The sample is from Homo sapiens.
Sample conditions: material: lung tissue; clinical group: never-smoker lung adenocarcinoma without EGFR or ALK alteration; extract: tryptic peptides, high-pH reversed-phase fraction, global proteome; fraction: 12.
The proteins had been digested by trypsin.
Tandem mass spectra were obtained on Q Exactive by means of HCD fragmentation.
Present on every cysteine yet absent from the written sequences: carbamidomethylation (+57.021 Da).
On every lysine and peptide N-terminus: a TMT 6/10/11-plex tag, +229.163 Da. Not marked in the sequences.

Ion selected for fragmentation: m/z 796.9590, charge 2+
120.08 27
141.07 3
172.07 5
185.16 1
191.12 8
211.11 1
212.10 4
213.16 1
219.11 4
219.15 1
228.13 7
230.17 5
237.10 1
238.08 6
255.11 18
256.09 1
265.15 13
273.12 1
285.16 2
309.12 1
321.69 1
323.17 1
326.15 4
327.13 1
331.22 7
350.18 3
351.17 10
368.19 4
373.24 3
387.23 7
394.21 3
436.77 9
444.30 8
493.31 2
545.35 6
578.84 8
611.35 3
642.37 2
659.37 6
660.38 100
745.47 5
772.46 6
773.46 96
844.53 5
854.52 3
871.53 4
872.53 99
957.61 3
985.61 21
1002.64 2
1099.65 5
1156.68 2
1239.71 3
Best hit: TITDIVLNGTAFV
Probability correct: 99%
Could also be: none close
Chemical formula: C70[13C]4H122N15[15N]O22
Calculated monoisotopic mass: 1591.9024 Da
Precursor error: +0.6 ppm
Explained intensity: 83%
Bond coverage: 10 of 12
Taxon: Homo sapiens
Neutral mass: 1591.903 Da
Order not shown by the fragments: T10-A11, F12-V13
Annotation:
* 120.08 = immonium F
* 172.07 = internal NG
* 185.16 = internal IV-CO
* 191.12 = internal AF-CO
* 213.16 = internal IV
* 219.11 = internal AF
* 228.13 = internal LN
* 230.17 = tag ion
* 255.11 = internal NGT-H2O
* 265.15 = y2
* 273.12 = internal NGT
* 285.16 = internal LNG
* 331.22 = b1
* 444.30 = b2
* 545.35 = b3
* 642.37 = b4-H2O
* 660.38 = b4
* 745.47 = a5
* 773.46 = b5
* 844.53 = a6
* 854.52 = b6-H2O
* 872.53 = b6
* 957.61 = a7
* 985.61 = b7
* 1099.65 = b8
* 1156.68 = b9
* 1239.71 = b10-H2O